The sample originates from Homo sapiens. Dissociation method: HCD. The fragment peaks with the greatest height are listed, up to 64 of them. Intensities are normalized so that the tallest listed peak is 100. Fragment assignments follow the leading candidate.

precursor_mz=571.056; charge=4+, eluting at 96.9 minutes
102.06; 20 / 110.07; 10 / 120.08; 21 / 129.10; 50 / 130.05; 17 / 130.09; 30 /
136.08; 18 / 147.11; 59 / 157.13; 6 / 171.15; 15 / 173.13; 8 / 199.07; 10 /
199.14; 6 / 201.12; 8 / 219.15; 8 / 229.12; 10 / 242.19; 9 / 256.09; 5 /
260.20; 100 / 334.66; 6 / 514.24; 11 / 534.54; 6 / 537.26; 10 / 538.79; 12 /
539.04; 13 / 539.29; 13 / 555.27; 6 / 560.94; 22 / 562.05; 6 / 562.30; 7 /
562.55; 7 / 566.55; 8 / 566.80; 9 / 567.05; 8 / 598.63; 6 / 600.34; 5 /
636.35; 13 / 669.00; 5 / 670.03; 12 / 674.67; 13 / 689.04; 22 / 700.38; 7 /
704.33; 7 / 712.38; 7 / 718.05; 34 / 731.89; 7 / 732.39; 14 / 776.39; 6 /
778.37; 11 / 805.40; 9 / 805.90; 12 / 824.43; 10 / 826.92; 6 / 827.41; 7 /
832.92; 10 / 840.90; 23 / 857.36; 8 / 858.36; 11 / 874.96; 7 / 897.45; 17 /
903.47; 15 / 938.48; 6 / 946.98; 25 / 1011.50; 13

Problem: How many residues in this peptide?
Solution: A total of 20 residues.

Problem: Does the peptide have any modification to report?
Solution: Yes, the peptide carries acetylation on the N-terminus.

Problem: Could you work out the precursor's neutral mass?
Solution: Applying (m/z − 1.00728) × 4 yields 2280.195 Da.

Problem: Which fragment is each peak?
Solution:
- y1 +K, 147.11
- y2 +L, 260.20
- y10^2, 600.34
- y12^2 +AE, 700.38
- y16^3, 636.35
- y17^3 +T, 670.03
- y18^3 +G, 689.04
- y19^3 +S, 718.05
- y19^4, 538.79
- b1 +(ac)-S, 130.05
- b6^2, 334.66
- b14^3, 537.26
- b15^2 +A, 840.90
- b15^3, 560.94
- b16^2 +I, 897.45
- b18^2 +LD, 1011.50
- b18^3, 674.67
- y1-18, 129.10
- y1-17, 130.09
- y2-18, 242.19
- b2-18, 199.07
- b3-18, 256.09
- a1, 102.06
- p-18^4, 566.55
- p-17^4, 566.80
- internal-LD-28, 201.12
- internal-LD, 229.12
- imm H, 110.07
- y19^4 13C, 539.04
- y19^4 13C2, 539.29
- p-17^4 13C, 567.05

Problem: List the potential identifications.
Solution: {"(ac)-SSGTHRLTAEERNQAILDLK": "99%"}